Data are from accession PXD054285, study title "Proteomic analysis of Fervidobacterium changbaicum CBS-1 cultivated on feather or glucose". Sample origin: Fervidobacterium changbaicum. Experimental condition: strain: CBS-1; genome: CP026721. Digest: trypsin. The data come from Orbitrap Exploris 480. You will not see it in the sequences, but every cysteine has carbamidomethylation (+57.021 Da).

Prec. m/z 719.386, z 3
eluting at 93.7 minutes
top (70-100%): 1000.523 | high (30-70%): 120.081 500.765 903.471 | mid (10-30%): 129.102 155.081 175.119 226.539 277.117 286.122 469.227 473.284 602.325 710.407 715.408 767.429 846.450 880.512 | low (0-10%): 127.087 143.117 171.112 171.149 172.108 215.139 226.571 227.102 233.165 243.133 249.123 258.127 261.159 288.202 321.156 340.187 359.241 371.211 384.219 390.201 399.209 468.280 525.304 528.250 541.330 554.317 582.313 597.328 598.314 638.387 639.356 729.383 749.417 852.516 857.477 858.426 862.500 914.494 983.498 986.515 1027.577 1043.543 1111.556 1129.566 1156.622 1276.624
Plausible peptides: {"GIKPEIEIFEPGMIENALR": "99%"}
Elemental formula: C97H158N24O29S
Monoisotopic mass: 2155.1347 Da
Explained intensity: 84%
Backbone bonds with an ion: 15 of 18
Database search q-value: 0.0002
Neutral mass: 2155.136 Da
Residues the ladder does not order: G1-I2, K3-E5
Annotated peaks:
mz,ion
175.119,y1
288.202,y2
359.241,y3
473.284,y4
602.325,y5
715.408,y6
846.450,y7
903.471,y8
1000.523,y9
500.765,y9^2
1129.566,y10
1276.624,y11
171.112,b2
525.304,b5
638.387,b6
767.429,b7
384.219,b7^2
880.512,b8
1027.577,b9
1156.622,b10
983.498,y9-NH3
1111.556,y10-H2O
749.417,b7-H2O
862.500,b8-H2O
143.117,a2
852.516,a8
127.087,internal PG-CO
155.081,internal PG
215.139,internal EI-CO
227.102,internal PE
233.165,internal IF-CO
243.133,internal EI
249.123,internal FE-CO
261.159,internal IF
277.117,internal FE
286.122,internal PGM
340.187,internal PEI
390.201,internal EIF
399.209,internal PGMI
468.280,internal IKPE
469.227,internal PEIE
528.250,internal PGMIE
582.313,internal PEIEI
729.383,internal PEIEIF
120.081,immonium F